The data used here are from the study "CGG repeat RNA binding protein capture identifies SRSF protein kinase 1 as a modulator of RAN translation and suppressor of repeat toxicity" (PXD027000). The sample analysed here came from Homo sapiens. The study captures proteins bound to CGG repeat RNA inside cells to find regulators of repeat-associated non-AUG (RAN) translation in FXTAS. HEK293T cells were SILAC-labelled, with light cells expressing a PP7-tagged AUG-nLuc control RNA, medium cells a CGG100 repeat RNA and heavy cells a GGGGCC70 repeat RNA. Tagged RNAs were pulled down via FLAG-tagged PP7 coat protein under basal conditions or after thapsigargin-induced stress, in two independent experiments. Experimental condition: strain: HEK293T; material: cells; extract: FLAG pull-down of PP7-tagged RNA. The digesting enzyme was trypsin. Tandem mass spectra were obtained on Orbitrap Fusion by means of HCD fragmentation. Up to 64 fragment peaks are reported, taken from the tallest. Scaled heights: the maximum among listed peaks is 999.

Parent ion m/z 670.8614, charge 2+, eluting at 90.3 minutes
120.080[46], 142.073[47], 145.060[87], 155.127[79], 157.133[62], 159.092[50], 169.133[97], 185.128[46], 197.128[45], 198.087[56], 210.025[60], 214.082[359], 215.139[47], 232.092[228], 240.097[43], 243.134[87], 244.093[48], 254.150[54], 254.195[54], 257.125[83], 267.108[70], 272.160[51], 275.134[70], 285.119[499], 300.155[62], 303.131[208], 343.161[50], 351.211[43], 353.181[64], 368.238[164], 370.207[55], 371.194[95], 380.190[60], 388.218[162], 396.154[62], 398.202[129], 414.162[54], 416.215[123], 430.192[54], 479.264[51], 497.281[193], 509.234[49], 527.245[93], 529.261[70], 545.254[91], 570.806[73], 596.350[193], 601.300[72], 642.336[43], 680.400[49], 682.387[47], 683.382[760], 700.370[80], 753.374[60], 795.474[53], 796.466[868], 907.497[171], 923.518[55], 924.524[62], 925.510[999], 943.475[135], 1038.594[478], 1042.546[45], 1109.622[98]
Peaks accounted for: 155.127 is y1, 254.195 is y2, 368.238 is y3, 497.281 is y4, 596.350 is y5, 683.382 is y6, 796.466 is y7, 925.510 is y8, 1038.594 is y9, 1109.622 is y10, 145.060 is b2, 232.092 is b3, 303.131 is b4, 416.215 is b5, 545.254 is b6, 351.211 is y3-NH3, 479.264 is y4-H2O, 907.497 is y8-H2O, 214.082 is b3-H2O, 285.119 is b4-H2O, 398.202 is b5-H2O, 527.245 is b6-H2O, 275.134 is a4, 388.218 is a5, 157.133 is internal-AL-CO, 185.128 is internal-AL, 215.139 is internal-LE-CO, 243.134 is internal-LE, 244.093 is internal-EN, 254.150 is internal-SAL-H2O, 272.160 is internal-SAL, 343.161 is internal-VEN, 430.192 is internal-SVEN
Potential peptides:
- SGSALELSVENVK[Label:13C(6)15N(2)] - 0.99
Calculated mass: 1339.7075 Da
Precursor mass error: +0.6 ppm
Bond coverage: 11 of 12
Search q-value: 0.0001
Taxon: Homo sapiens
Precursor neutral mass: 1339.708 Da
Stretches of unproven order: S1-G2